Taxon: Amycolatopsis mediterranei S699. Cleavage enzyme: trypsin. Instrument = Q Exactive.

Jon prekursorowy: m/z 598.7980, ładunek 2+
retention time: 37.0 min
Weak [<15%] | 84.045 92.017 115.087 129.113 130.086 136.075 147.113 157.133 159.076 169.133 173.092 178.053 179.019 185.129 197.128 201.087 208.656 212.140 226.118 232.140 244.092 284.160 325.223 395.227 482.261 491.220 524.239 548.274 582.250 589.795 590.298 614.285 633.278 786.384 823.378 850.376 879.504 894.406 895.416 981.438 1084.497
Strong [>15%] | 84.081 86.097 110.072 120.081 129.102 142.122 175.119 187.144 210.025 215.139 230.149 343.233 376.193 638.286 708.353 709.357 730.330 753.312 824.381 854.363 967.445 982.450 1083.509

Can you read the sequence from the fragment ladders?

The precursor's neutral mass is 1195.581 Da, given m/z 598.7980 and charge 2+.

y series | from C-terminus | start H2O + H+ (19.018):
y1 175.119: +156.101 = R
y3 376.193: +201.074 = tentatively N + S, order unknown
y4 491.220: +115.027 = D
y5 638.286: +147.066 = F
y6 753.312: +115.026 = D
y7 854.363: +101.051 = T
y8 967.445: +113.082 = L/I
Subtract the last y ion from the whole peptide (MH+): 229.14 = tentatively K + T, order unknown

In the b series, reading runs from the N-terminus and begins at a proton (1.007):
b2 230.149: +229.142 = tentatively K + T, order unknown
b3 343.233: +113.084 = L/I

So far the sequence reads [229.142]LTDFD[201.074]R, with masses in place of the unread parts. L = Leu or Ile.

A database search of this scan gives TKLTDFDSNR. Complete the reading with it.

TK weighs 229.143, for the gap of 229.142.
SN weighs 201.075, for the gap of 201.074.
Whole peptide: calculated 1195.583 Da, measured 1195.581.

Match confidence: 0.99
Explained peaks: 84.081 -> imm(K-NH3); 86.097 -> imm(L/I); 120.081 -> imm(F); 129.113 -> imm(R); 175.119 -> y_1; 212.140 -> b_2-H2O; 230.149 -> b_2; 325.223 -> b_3-H2O; 343.233 -> b_3; 376.193 -> y_3; 491.220 -> y_4; 548.274 -> y_9++; 589.795 -> precursor-H2O++; 590.298 -> precursor-H2O++ isotope; 638.286 -> y_5; 753.312 -> y_6; 854.363 -> y_7; 967.445 -> y_8